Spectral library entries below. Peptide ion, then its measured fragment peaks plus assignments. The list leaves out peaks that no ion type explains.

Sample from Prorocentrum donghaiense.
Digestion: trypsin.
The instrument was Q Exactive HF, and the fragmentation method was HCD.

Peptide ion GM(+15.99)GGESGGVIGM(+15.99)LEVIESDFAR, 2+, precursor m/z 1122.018
1) 1795.901 , 25 y17
2) 1708.854 , 31 y16
3) 1651.826 , 20 y15
4) 1594.812 , 14 y14
5) 1495.744 , 100 y13
6) 1178.603 , 66 y10
7) 1065.519 , 69 y9
8) 936.476 , 61 y8
9) 837.408 , 86 y7
10) 748.292 , 23 b9
11) 730.279 , 34 b9-H2O
12) 724.325 , 85 y6
13) 720.294 , 15 a9
14) 684.293 , 29 b9-CH4SO
15) 649.228 , 10 b8
16) 595.282 , 68 y5
17) 585.225 , 12 b8-CH4SO
18) 574.188 , 8 b7-H2O
19) 535.181 , 13 b6
20) 528.202 , 9 b7-CH4SO
21) 517.170 , 15 b6-H2O
22) 508.251 , 18 y4
23) 471.181 , 22 b6-CH4SO
24) 448.147 , 20 b5
25) 430.136 , 17 b5-H2O
26) 393.223 , 87 y3
27) 384.148 , 38 b5-CH4SO
28) 331.126 , 11 GGES internal
29) 319.107 , 14 b4
30) 301.151 , 13 SGGV internal
31) 262.084 , 15 b3
32) 246.155 , 14 y2
33) 244.093 , 16 GGE internal
34) 205.064 , 37 b2
35) 175.119 , 37 y1
36) 141.066 , 9 b2-CH4SO
Match probability: 99%